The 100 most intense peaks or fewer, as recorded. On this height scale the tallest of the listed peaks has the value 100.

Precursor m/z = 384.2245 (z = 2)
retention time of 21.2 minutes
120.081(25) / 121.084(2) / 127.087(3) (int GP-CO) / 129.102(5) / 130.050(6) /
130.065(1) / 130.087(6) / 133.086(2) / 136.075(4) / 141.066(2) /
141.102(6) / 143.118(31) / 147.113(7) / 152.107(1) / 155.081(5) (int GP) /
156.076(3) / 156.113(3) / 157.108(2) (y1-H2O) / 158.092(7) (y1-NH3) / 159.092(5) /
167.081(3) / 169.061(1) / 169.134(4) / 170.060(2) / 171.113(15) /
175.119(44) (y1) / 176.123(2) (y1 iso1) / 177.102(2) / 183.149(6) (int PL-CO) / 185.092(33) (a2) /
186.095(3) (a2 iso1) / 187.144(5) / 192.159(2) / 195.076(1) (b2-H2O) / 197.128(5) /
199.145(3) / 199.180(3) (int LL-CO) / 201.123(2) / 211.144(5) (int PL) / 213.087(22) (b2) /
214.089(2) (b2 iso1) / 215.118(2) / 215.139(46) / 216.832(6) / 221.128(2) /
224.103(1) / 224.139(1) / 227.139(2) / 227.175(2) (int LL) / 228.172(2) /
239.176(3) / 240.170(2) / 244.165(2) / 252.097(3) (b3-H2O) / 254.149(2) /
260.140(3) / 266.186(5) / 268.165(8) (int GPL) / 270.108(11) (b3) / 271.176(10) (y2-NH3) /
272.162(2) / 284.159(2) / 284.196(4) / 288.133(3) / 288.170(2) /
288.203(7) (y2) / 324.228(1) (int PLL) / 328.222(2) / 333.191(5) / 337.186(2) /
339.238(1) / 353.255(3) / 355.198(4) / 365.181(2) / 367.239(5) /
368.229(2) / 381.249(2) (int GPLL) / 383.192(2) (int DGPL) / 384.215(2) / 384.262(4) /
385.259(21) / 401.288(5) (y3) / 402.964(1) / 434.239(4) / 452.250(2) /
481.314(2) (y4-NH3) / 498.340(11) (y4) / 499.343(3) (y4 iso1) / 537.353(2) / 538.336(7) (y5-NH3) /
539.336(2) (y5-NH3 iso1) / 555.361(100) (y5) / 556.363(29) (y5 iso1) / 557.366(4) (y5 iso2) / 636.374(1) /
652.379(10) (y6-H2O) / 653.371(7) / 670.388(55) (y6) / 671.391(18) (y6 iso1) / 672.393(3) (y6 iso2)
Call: PDGPLLR
Assignment confidence: very high
Competing matches: none in contention
PTMs: none
Elemental formula: C34H58N10O10
Monoisotopic mass: 766.4337 Da
Precursor mass error: +0.9 ppm
Backbone bonds with an ion: 6 of 6
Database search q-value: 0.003
Observed mass: 766.434 Da
Cleavage: one end was not made by the enzyme
Stretches of unproven order: none

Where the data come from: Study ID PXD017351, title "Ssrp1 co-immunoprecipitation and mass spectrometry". The sample was prepared from Mus musculus. Peptides were generated by digestion with trypsin. Instrument: Q Exactive, HCD.